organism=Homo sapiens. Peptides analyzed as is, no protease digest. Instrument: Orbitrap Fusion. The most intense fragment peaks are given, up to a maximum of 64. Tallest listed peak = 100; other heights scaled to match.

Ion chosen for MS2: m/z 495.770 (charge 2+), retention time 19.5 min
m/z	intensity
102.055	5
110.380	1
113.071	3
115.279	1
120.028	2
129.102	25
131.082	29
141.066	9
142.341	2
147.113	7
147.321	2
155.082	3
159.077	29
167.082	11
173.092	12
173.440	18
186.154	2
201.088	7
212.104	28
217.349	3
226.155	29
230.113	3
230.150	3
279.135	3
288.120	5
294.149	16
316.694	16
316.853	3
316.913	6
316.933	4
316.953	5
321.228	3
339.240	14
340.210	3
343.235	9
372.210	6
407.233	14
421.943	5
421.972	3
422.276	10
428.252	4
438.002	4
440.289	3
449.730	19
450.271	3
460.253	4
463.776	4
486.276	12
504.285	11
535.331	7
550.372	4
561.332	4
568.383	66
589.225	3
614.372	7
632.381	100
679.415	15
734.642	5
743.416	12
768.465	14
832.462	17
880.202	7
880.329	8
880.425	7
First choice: ASAEPKIM(ox)K
Confidence: very strong
Runners-up: -
Calculated mass: 989.5216 Da | Backbone bonds with an ion: 8 of 8 | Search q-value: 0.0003 | Protein match: Ubiquilin-1 (UBQLN1, Q9UMX0) | Precursor neutral mass: 989.525 Da
Annotated peaks:
m/z 102.055: immonium E
m/z 129.102: y1-H2O
m/z 131.082: a2
m/z 141.066: b2-H2O
m/z 147.113: y1
m/z 159.077: b2
m/z 173.092: int. AE-CO
m/z 201.088: int. AE
m/z 212.104: b3-H2O
m/z 226.155: int. PK
m/z 230.113: b3
m/z 230.150: y2-CH4SO
m/z 288.120: int. SAE
m/z 294.149: y2
m/z 316.694: y5^2
m/z 339.240: int. PKI
m/z 343.235: y3-CH4SO
m/z 372.210: y6-H2O^2
m/z 407.233: y3
m/z 428.252: y8-CH4SO^2
m/z 460.253: y8^2
m/z 486.276: int. PKIM(ox)
m/z 535.331: y4
m/z 568.383: y5-CH4SO
m/z 632.381: y5
m/z 743.416: y6-H2O
m/z 768.465: y7-CH4SO
m/z 832.462: y7